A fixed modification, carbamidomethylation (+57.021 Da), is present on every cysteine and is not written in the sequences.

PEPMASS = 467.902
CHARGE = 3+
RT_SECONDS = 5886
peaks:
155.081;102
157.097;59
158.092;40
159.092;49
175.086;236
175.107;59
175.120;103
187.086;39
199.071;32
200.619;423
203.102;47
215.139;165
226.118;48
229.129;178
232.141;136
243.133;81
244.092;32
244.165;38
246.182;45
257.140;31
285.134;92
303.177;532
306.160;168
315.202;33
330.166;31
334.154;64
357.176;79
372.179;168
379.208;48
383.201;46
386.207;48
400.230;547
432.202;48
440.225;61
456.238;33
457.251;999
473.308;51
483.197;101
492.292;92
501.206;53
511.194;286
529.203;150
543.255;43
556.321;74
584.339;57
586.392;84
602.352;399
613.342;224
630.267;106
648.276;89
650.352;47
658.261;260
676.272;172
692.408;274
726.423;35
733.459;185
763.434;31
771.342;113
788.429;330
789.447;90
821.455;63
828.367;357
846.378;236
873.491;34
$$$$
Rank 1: EDFHFIGVGPAGR 0.99
Chemical formula: C64H92N18O18; Calculated monoisotopic mass: 1400.6837 Da; Intensity explained: 62%; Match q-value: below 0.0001; Protein: OsmC family peroxiredoxin (aq_1515, O67481); Position in protein: 9-21; Taxon: Aquifex aeolicus; Measured neutral mass: 1400.684 Da; Residues the ladder does not order: E1-H4
Ion assignments: 175.12 [y1] | 232.14 [y2] | 303.18 [y3] | 400.23 [y4] | 200.62 [y4^2+] | 457.25 [y5] | 229.13 [y5^2+] | 556.32 [y6] | 613.34 [y7] | 726.42 [y8] | 873.49 [y9] | 529.20 [b4] | 676.27 [b5] | 846.38 [b7] | 158.09 [y1-NH3] | 383.20 [y4-NH3] | 440.23 [y5-NH3] | 511.19 [b4-H2O] | 658.26 [b5-H2O] | 771.34 [b6-H2O] | 828.37 [b7-H2O] | 501.21 [a4] | 648.28 [a5] | 155.08 [internal GP] | 157.10 [internal GV] | 226.12 [internal GPA] | 257.14 [internal FH-CO] | 285.13 [internal FH] | 432.20 [internal FHF]

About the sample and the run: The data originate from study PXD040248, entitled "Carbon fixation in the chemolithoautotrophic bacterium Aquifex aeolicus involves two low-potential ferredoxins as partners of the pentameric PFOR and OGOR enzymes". Sample species: Aquifex aeolicus. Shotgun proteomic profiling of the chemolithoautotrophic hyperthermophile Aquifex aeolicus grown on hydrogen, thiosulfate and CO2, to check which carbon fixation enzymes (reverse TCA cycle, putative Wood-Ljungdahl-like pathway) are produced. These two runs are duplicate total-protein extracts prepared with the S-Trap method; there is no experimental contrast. Protease for the digest: trypsin. Instrument and fragmentation method: Q Exactive, HCD.